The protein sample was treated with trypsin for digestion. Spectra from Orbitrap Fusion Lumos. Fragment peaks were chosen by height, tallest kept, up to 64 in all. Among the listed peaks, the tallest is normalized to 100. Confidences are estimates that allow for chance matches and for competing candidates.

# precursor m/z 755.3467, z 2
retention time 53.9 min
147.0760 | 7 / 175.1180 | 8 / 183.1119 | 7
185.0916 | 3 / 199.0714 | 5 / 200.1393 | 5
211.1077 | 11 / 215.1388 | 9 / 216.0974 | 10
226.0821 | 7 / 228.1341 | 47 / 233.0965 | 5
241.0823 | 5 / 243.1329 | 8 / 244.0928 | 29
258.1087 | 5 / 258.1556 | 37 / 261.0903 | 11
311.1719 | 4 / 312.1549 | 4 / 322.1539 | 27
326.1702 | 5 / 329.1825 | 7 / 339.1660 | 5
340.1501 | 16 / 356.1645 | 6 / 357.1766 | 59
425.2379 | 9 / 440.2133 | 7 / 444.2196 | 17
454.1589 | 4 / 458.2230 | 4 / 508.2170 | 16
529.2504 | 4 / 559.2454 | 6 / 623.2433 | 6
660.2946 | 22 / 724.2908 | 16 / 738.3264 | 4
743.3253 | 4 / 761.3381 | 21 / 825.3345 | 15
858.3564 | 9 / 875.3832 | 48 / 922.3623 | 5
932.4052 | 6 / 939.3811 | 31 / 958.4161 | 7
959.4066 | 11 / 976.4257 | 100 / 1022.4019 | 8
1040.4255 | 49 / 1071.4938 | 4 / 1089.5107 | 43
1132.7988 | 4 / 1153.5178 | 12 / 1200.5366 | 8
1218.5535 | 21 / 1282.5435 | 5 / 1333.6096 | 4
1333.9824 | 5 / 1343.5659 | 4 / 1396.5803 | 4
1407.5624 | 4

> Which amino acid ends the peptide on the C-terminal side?
Arginine, i.e. R.

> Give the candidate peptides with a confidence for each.
INELTNTTDADM(ox)R
Reliability: 0.99

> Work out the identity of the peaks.
y9-CH4SO 976.4257, b3 357.1766, y9 1040.4255, y8-CH4SO 875.3832, b2 228.1341, y10-CH4SO 1089.5107, y2-CH4SO 258.1556, y8 939.3811, y2 322.1539, y6-CH4SO 660.2946, y7-CH4SO 761.3381, y11-CH4SO 1218.5535, y4-CH4SO 444.2196, y4 508.2170, b3-NH3 340.1501, y6 724.2908, y7 825.3345, y10 1153.5178, b2-NH3 211.1077, y1 175.1180, y9-H2O 1022.4019, a3 329.1825, y5-CH4SO 559.2454, y5 623.2433, b3-H2O 339.1660, y11 1282.5435, a2 200.1393, y8-NH3 922.3623, y12 1396.5803, internal NELT 458.2230

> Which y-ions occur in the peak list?
y1, y2, y4, y5, y6, y7, y8, y9, y10, y11 and y12.